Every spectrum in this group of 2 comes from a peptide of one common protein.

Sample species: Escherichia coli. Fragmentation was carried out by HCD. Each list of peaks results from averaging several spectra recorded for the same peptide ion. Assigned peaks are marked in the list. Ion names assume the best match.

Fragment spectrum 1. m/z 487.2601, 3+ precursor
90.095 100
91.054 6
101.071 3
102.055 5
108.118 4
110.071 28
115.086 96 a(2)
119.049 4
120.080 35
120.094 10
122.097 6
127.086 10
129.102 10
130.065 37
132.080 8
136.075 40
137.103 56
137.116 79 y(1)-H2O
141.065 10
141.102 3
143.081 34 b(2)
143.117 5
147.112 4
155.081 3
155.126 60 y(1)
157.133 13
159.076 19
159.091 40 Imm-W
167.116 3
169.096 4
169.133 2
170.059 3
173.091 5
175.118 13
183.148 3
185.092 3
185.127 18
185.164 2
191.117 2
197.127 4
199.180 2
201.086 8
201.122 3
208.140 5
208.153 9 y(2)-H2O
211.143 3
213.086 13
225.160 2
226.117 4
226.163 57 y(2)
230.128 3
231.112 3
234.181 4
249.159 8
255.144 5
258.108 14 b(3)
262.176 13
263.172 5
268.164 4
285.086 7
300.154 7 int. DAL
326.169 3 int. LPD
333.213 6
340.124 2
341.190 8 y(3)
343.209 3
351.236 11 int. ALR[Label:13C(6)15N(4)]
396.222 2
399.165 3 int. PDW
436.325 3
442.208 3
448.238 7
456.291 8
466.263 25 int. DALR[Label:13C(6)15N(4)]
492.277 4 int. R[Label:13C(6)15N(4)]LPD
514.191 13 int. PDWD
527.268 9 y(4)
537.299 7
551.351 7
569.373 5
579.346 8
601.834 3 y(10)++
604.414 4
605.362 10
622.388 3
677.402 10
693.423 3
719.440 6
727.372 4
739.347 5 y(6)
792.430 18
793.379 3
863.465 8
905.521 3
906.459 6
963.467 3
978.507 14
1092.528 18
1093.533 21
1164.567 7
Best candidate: AADALR[Label:13C(6)15N(4)]LPDWDAK[Label:13C(6)15N(2)]
Conf.: secure, 99%

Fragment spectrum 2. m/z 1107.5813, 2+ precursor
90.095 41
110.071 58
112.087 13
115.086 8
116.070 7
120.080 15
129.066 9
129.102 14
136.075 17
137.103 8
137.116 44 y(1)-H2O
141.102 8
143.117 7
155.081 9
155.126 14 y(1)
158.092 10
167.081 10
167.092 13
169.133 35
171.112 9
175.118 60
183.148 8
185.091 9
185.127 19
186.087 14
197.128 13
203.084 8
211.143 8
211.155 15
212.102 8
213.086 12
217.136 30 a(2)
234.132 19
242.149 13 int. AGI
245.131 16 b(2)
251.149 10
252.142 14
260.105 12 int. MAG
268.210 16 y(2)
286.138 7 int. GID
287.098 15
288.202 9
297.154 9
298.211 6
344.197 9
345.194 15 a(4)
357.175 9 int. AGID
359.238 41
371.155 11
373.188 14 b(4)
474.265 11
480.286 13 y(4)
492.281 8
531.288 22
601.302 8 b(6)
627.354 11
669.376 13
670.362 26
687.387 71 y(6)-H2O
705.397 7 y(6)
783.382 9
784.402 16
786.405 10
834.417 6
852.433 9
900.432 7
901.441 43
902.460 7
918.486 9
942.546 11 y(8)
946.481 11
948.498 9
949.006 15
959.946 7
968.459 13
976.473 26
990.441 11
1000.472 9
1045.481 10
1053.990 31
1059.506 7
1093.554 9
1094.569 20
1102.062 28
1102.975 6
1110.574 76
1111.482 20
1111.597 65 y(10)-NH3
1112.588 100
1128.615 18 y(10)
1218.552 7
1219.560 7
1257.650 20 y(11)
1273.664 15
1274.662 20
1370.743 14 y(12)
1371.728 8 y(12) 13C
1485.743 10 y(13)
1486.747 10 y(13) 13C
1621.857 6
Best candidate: IMAGIDKDIEGEAR[Label:13C(6)15N(4)]PQPDIK[Label:13C(6)15N(2)]
Conf.: secure, 99%

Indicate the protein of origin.
Energy-dependent translational throttle protein EttA (ettA, P0A9W3).

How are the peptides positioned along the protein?
IMAGIDKDIEGEARPQPDIK (51-70), AADALRLPDWDAK (147-159).

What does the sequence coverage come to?
A total of 33 of 555 residues (6%).